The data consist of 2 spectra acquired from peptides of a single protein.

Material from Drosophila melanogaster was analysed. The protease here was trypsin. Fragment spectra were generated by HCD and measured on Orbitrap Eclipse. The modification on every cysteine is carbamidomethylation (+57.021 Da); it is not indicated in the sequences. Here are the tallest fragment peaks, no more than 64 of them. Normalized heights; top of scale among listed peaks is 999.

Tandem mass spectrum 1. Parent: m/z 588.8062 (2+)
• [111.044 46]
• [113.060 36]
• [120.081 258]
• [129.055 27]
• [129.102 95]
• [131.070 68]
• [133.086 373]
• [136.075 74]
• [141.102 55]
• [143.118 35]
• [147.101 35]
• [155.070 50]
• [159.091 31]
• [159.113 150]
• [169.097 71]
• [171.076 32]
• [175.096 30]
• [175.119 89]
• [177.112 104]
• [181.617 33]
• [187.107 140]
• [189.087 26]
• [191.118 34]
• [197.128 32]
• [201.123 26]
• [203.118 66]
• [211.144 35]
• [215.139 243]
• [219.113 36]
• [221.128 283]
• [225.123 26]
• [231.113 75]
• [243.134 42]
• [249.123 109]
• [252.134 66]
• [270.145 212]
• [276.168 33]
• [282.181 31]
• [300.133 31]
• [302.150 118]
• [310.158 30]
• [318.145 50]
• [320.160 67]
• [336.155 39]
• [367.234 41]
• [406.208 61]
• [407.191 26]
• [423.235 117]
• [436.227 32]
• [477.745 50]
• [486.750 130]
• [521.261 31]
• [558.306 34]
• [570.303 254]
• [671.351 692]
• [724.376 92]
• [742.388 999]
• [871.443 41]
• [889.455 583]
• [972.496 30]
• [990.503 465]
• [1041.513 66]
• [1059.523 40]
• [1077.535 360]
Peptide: VSTFATFFTR
P(correct): 99%
Alternative assignments: none found
Peak assignments:
120.081  immonium F
159.113  a2
169.097  b2-H2O
171.076  internal ST-H2O
175.119  y1
187.107  b2
189.087  internal ST
191.118  internal FA-CO
219.113  internal FA
221.128  internal TF-CO
231.113  internal TF-H2O
249.123  internal TF
270.145  b3-H2O
276.168  y2
302.150  internal TFA-H2O
318.145  internal STF-H2O
320.160  internal TFA
336.155  internal STF
406.208  y3-NH3
407.191  internal STFA
423.235  y3
436.227  y7-H2O 2+
486.750  y8-H2O 2+
570.303  y4
671.351  y5
724.376  y6-H2O
742.388  y6
871.443  y7-H2O
889.455  y7
972.496  y8-H2O
990.503  y8
1059.523  y9-H2O
1077.535  y9

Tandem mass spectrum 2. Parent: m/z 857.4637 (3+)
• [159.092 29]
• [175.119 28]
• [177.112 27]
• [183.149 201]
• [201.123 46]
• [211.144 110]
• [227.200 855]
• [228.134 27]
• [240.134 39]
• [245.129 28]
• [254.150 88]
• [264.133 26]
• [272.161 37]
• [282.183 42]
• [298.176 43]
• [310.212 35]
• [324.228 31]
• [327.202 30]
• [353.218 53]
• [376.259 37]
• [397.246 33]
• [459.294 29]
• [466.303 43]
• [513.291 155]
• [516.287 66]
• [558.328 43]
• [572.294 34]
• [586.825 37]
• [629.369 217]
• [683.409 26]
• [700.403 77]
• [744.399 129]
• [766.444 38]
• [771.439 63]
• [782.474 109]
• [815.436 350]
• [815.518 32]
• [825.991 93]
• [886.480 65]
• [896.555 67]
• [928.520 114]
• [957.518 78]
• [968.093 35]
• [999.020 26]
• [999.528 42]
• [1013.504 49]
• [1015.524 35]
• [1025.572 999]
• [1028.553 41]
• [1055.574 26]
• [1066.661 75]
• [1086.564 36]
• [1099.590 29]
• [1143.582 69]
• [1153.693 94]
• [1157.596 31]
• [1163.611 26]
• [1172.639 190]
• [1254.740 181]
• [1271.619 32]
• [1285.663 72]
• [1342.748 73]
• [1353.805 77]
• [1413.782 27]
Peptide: AAPILYAAWAEAGLFPIADLNNLR
P(correct): 99%
Alternative assignments: none found
Peak assignments:
159.092  immonium W
175.119  y1
183.149  internal PI-CO
211.144  internal PI
228.134  internal LN
240.134  b3
245.129  internal FP
282.183  internal API
324.228  internal PIL
353.218  b4
466.303  b5
513.291  y9 2+
516.287  y4
558.328  internal PILYA
586.825  y10 2+
629.369  b6
700.403  b7
744.399  y6
771.439  b8
815.436  y7
928.520  y8
957.518  b9
1025.572  y9
1028.553  b10
1157.596  b11
1172.639  y10
1285.663  b13
1342.748  y12
1413.782  y13

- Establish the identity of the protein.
  transketolase (Tkt, Q9VHN7).

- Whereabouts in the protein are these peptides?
  AAPILYAAWAEAGLFPIADLNNLR (77-100), VSTFATFFTR (390-399).

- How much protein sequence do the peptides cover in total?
  Residue count: 34 covered of 626 total (5%).